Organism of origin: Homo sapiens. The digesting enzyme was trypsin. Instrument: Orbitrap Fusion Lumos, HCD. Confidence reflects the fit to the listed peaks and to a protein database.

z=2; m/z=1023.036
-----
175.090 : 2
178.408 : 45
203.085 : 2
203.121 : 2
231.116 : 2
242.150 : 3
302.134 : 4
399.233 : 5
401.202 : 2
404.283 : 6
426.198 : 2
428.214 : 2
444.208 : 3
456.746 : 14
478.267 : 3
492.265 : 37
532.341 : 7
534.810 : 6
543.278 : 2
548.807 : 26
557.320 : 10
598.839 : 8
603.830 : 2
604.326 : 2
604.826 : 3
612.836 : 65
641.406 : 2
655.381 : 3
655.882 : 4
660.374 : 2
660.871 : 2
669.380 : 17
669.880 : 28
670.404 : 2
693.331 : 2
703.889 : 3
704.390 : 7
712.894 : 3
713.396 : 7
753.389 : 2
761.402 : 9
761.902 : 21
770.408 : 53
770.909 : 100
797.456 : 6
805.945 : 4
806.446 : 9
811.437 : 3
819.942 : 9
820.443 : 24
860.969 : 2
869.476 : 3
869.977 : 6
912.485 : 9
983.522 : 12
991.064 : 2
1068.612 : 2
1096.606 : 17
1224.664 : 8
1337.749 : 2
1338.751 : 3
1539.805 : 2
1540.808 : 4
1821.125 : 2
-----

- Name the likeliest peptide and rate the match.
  {"[TMTpro]-VQHQDALQISDVVMAS": "very strong, 99%"}

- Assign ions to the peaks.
  175.090 int(MA-CO)
203.085 int(MA)
203.121 int(VM-CO)
231.116 int(VM)
242.150 int(LQ)
302.134 int(SDV)
401.202 int(SDVV)
404.283 b1
428.214 int(QDAL)
444.208 int(QISD)
532.341 b2
603.830 b8-H2O^2
604.326 b8-NH3^2
612.836 b8^2
641.406 a3
660.374 b9-H2O^2
660.871 b9-NH3^2
669.380 b9^2
669.880 b9^2 iso1
703.889 b10-H2O^2
712.894 b10^2
761.402 b11-H2O^2
770.408 b11^2
797.456 b4
819.942 b12^2
860.969 b13-NH3^2
869.476 b13^2
912.485 b5
983.522 b6
1068.612 a7
1096.606 b7
1224.664 b8
1337.749 b9
1539.805 b11

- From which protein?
  Importin subunit beta-1 (KPNB1, Q14974), residues 595 to 610.